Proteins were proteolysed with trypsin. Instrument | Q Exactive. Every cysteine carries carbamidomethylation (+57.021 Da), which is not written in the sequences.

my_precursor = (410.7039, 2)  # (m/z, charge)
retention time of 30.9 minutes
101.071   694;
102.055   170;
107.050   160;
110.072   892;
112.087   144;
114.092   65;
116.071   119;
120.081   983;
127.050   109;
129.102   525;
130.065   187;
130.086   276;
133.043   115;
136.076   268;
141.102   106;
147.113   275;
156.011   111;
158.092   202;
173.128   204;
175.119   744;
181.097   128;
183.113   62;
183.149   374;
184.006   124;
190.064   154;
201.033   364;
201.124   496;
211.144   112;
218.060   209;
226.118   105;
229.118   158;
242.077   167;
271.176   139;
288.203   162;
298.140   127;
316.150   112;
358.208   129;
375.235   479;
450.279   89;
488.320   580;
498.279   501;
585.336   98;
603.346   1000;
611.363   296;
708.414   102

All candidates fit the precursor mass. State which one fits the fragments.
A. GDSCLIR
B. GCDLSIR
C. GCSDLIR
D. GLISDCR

Chosen: B (GCDLSIR). Matches (b and y ions) = 2 for A, 6 for B, 4 for C and 1 for D.

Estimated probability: 99%
Fragment annotation:
- R-NH3 immonium, 112.087
- C(cam) immonium, 133.043
- y1-NH3, 158.092
- y1, 175.119
- a2, 190.064
- b2, 218.060
- y2-NH3, 271.176
- y2, 288.203
- internal DLS-H2O, 298.140
- internal DLS, 316.150
- y3-NH3, 358.208
- y3, 375.235
- y4, 488.320
- y5-H2O, 585.336
- y5, 603.346